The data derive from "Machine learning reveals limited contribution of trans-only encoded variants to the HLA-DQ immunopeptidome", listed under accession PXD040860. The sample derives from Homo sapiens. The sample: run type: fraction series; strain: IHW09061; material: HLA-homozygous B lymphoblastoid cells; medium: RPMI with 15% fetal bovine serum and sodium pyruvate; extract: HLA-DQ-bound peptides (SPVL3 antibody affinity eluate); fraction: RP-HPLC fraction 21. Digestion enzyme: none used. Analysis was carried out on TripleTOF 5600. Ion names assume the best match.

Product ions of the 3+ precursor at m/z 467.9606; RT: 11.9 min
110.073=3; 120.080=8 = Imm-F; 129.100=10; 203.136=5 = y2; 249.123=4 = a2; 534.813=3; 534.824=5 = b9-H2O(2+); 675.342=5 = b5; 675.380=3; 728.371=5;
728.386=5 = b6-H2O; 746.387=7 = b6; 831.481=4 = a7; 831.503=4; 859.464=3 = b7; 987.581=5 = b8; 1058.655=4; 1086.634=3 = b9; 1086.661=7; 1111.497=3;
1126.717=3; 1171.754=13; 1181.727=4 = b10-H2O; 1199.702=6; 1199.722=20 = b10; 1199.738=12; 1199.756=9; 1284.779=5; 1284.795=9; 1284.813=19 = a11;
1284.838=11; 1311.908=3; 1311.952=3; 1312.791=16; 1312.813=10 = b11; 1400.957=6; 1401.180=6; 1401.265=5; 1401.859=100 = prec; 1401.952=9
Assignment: FERNKAIKVIIA
Certainty: 99%
Elemental formula: C65H112N18O16
Theoretical neutral mass: 1400.8504 Da
Share of listed intensity explained: 57%
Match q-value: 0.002
Protein: C-C chemokine receptor type 7 (CCR7, P32248)
Protein's organism: Homo sapiens
Neutral mass: 1400.860 Da